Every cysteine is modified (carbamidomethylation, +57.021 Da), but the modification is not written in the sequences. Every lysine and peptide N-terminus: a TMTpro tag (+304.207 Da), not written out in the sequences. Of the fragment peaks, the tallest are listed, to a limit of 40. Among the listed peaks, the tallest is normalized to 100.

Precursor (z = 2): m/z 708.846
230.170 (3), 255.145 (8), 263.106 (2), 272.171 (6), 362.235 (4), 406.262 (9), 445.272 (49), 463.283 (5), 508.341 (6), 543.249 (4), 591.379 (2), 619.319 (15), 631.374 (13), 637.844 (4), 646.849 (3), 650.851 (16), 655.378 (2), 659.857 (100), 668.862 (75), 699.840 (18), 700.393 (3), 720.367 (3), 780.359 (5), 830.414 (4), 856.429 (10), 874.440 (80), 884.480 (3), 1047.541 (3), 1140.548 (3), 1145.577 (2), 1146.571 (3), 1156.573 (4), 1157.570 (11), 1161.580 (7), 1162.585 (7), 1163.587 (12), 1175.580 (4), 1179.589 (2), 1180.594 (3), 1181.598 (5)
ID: GT[Phospho]PGTPSYPR
Conf.: 0.99
Intensity explained: 60%
Bonds covered: 5 of 9
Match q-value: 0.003
Precursor neutral mass: 1415.677 Da
Cleavage: one end was not made by the enzyme
Order taken from the database: P3-G4, P6-Y8, P9-R10
Annotation: y2-NH3 = 255.145; y2 = 272.171; b1 = 362.235; b2-H3PO4 = 445.272; b2 = 543.249; y5 = 619.319; precursor-H3PO4^2 = 659.857; precursor-H2O^2 = 699.840; b5-H3PO4 = 700.393; y6 = 720.367; b5-H2O = 780.359; y8-H2O = 856.429; y8 = 874.440; b7-H3PO4 = 884.480; b8-H3PO4 = 1047.541

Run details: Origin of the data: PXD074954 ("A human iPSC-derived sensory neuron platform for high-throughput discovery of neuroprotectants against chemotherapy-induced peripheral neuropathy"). Sample species: Homo sapiens. Sample details: run type: fraction series; extract: Fe-NTA phosphopeptide enrichment; fraction: 8. The protease here was trypsin. Note that the data were acquired on Orbitrap Ascend with HCD fragmentation.